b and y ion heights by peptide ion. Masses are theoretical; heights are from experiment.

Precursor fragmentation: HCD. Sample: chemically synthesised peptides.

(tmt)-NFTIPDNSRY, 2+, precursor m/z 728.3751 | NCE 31
338.182 : 2 <y2>
344.213 : 28 <b1>
425.214 : 4 <y3>
491.282 : 21 <b2>
539.257 : 100 <y4>
592.329 : 63 <b3>
637.838 : 43 <b9++>
654.284 : 4 <y5>
705.413 : 99 <b4>
751.337 : 60 <y6>
864.421 : 12 <y7>
917.493 : 70 <b6>
965.469 : 28 <y8>
1031.536 : 7 <b7>
1112.537 : 28 <y9>
1118.568 : 7 <b8>

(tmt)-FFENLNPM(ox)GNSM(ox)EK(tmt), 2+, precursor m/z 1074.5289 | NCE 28
376.276 : 44 <y1>
377.239 : 31 <b1>
505.318 : 13 <y2>
524.307 : 20 <b2>
577.773 : 6 <y8++>
652.354 : 6 <y3>
653.350 : 42 <b3>
739.386 : 16 <y4>
767.393 : 36 <b4>
880.477 : 54 <b5>
910.450 : 14 <y6>
994.520 : 100 <b6>
1154.538 : 39 <y8>
1238.608 : 4 <b8>
1268.581 : 13 <y9>
1381.665 : 4 <y10>
1409.672 : 2 <b10>
1495.708 : 4 <y11>

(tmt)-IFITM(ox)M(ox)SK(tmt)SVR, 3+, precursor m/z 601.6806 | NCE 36
175.119 : 100 <y1>
274.187 : 12 <y2>
343.254 : 88 <b1>
359.742 : 50 <y4++>
403.258 : 38 <y5++>
490.323 : 62 <b2>
603.407 : 75 <b3>
704.454 : 50 <b4>

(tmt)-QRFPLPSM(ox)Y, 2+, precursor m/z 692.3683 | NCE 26
182.081 : 3 <y1>
329.117 : 17 <y2>
358.229 : 9 <b1>
436.271 : 28 <b5++>
484.798 : 16 <b6++>
513.201 : 100 <y4>
514.330 : 25 <b2>
528.314 : 26 <b7++>
601.831 : 77 <b8++>
661.398 : 29 <b3>
723.338 : 21 <y6>
870.407 : 11 <y7>
871.535 : 100 <b5>
1026.508 : 12 <y8>
1055.620 : 14 <b7>

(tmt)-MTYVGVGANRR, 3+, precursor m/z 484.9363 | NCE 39
166.114 : 1 <y2++>
175.119 : 70 <y1>
223.135 : 1 <y3++>
258.654 : 2 <y4++>
287.164 : 7 <y5++>
331.220 : 3 <y2>
336.699 : 4 <y6++>
361.211 : 37 <b1>
365.209 : 5 <y7++>
414.744 : 4 <y8++>
445.263 : 4 <y3>
462.258 : 100 <b2>
496.275 : 7 <y9++>
516.300 : 7 <y4>
546.799 : 8 <y10++>
573.322 : 32 <y5>
625.322 : 81 <b3>
639.845 : 2 <b10++>
672.390 : 12 <y6>
724.390 : 17 <b4>
729.411 : 12 <y7>
781.412 : 36 <b5>
828.480 : 5 <y8>
880.480 : 2 <b6>
937.501 : 4 <b7>
991.543 : 2 <y9>
1092.591 : 2 <y10>

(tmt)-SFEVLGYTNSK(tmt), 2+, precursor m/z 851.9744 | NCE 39
317.202 : 34 <b1>
376.276 : 20 <y1>
463.308 : 22 <y2>
464.271 : 19 <b2>
577.351 : 19 <y3>
593.313 : 100 <b3>
678.398 : 27 <y4>
692.382 : 57 <b4>
805.466 : 27 <b5>
841.462 : 12 <y5>
862.487 : 25 <b6>
898.483 : 38 <y6>
1011.567 : 24 <y7>
1025.551 : 10 <b7>
1110.636 : 9 <y8>
1126.598 : 3 <b8>
1239.678 : 6 <y9>
1240.641 : 4 <b9>
1327.673 : 2 <b10>
1386.747 : 3 <y10>

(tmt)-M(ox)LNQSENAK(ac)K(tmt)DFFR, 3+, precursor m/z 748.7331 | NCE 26
175.119 : 23 <y1>
377.206 : 13 <b1>
469.256 : 100 <y3>
471.274 : 4 <y5++>
490.290 : 6 <b2>
556.327 : 5 <y6++>
584.283 : 7 <y4>
591.845 : 8 <y7++>
604.333 : 6 <b3>
648.867 : 41 <y8++>
713.388 : 27 <y9++>
732.391 : 9 <b4>
756.904 : 9 <y10++>
820.933 : 9 <y11++>
830.958 : 9 <b10++>
877.955 : 14 <y12++>
888.472 : 51 <b11++>
934.497 : 24 <y13++>
948.466 : 11 <b6>
962.006 : 9 <b12++>
1035.540 : 16 <b13++>